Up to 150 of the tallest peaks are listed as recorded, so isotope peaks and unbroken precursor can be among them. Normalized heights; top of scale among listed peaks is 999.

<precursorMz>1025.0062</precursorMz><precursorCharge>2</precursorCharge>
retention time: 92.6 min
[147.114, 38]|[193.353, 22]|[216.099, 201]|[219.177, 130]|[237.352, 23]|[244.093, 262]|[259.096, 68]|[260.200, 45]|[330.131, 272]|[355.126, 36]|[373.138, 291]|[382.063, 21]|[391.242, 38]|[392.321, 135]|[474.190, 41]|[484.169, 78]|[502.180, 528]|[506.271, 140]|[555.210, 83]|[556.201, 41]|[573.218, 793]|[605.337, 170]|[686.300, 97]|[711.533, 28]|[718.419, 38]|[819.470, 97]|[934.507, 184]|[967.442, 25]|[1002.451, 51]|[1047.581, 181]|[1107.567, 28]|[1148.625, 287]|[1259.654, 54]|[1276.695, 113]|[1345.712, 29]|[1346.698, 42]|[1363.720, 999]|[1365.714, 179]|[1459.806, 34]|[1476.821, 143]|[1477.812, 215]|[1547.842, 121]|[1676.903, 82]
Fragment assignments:
147.114: y1
260.200: y2
391.242: y3
506.271: y4
605.337: y5
718.419: y6
819.470: y7
934.507: y8
1047.581: y9
1148.625: y10
1276.695: y11
1363.720: y12
1476.821: y13
1547.842: y14
1676.903: y15
244.093: b2
373.138: b3
502.180: b4
573.218: b5
686.300: b6
1002.451: b9
1259.654: y11-NH3
1345.712: y12-H2O
1346.698: y12-NH3
1459.806: y13-NH3
355.126: b3-H2O
484.169: b4-H2O
555.210: b5-H2O
216.099: a2
259.096: int(EE)
330.131: int(AEE)
1477.812: y13 isotope
Peptide: [Carbamidomethyl]-DAEEAISQTIDTIVDMIK
Estimated confidence: 50%
Not ruled out: D[Carbamidomethyl]AEEAISQTIDTIVDMIK (prob. 10%)
Same sequence; the site is what is uncertain.
Observed mass: 2047.998 Da

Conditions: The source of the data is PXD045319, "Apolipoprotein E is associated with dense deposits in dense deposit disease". Sample species: Homo sapiens. Sample conditions: material: laser-microdissected glomeruli (FFPE kidney biopsy); clinical group: dense deposit disease. Digestion protease: trypsin.